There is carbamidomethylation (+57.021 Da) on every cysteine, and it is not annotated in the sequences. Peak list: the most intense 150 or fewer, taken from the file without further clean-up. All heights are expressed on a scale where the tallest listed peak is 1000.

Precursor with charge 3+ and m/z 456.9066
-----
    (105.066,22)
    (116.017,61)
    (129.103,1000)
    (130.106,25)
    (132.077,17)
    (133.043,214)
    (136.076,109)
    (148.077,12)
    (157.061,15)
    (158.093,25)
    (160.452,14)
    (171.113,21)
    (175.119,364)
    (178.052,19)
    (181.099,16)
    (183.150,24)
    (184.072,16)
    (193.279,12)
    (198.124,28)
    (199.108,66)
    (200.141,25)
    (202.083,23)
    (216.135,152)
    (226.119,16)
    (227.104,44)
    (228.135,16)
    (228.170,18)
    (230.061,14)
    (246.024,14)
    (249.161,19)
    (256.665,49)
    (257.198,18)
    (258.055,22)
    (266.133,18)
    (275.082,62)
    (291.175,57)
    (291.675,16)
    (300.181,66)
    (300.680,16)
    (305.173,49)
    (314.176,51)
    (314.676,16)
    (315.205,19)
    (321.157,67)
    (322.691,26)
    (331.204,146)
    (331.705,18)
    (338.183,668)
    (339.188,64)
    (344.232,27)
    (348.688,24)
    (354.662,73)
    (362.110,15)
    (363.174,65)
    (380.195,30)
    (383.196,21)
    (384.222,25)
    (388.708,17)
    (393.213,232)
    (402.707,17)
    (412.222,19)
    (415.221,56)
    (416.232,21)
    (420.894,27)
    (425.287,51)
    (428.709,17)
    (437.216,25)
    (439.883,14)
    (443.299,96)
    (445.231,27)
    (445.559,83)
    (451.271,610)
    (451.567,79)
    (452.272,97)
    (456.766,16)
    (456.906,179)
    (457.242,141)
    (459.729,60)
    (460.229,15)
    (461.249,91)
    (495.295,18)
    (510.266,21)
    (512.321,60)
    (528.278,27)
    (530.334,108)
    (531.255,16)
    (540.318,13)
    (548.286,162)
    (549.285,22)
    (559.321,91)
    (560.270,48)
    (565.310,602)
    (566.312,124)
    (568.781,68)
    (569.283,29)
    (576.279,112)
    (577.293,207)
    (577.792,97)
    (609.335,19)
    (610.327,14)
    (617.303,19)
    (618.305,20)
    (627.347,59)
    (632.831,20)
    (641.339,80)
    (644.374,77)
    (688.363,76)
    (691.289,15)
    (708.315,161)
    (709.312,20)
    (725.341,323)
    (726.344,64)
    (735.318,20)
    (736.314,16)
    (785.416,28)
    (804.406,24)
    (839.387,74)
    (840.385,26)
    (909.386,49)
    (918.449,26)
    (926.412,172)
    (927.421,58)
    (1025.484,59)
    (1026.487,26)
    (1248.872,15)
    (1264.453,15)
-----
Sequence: SKKVSNCNLYR
Confidence: 99%
Error: +0.0 ppm; Bond coverage: 10 of 10; From protein: Endoribonuclease Dicer (DICER1, Q9UPY3); Residues: 1348-1358; Organism: Homo sapiens; Measured neutral mass: 1367.698 Da; Order not shown by the fragments: none
Fragment assignments: 133.043 imm C(cam) | 136.076 imm Y | 158.093 y(1)-NH3 | 175.119 y(1) | 184.072 int(SN-H2O) | 198.124 b(2)-H2O | 199.108 b(2)-NH3 | 200.141 int(NL-CO) | 202.083 int(SN) | 216.135 b(2) | 228.135 int(NL) | 228.170 int(KV) | 256.665 b(5)-H2O++ | 257.198 int(KK) | 275.082 int(NC) | 314.176 b(6)-NH3++ | 314.676 b(6)-NH3++ isotope | 315.205 int(KVS) | 321.157 y(2)-NH3 | 322.691 b(6)++ | 338.183 y(2) | 339.188 y(2) isotope | 344.232 b(3) | 354.662 y(5)-NH3++ | 362.110 int(SNC) | 363.174 y(5)++ | 402.707 b(7)++ | 425.287 b(4)-H2O | 443.299 b(4) | 451.271 y(3) | 452.272 y(3) isotope | 456.906 prec+++ | 457.242 prec+++ isotope | 459.729 b(8)++ | 460.229 b(8)++ isotope | 512.321 b(5)-H2O | 530.334 b(5) | 548.286 y(4)-NH3 | 549.285 y(4)-NH3 isotope | 565.310 y(4) | 566.312 y(4) isotope | 568.781 y(9)-NH3++ | 569.283 y(9)-NH3++ isotope | 577.293 y(9)++ | 577.792 y(9)++ isotope | 627.347 b(6)-NH3 | 632.831 y(10)-NH3++ | 641.339 y(10)++ | 644.374 b(6) | 708.315 y(5)-NH3 | 709.312 y(5)-NH3 isotope | 725.341 y(5) | 726.344 y(5) isotope | 804.406 b(7) | 839.387 y(6) | 840.385 y(6) isotope | 909.386 y(7)-NH3 | 918.449 b(8) | 926.412 y(7) | 927.421 y(7) isotope | 1025.484 y(8) | 1026.487 y(8) isotope

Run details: The analysed material came from Homo sapiens. Sample details: material: cell lysate; treatment: mock infection; extract: anti-HA immunoprecipitation. The mass spectrometer used for acquisition was Q Exactive.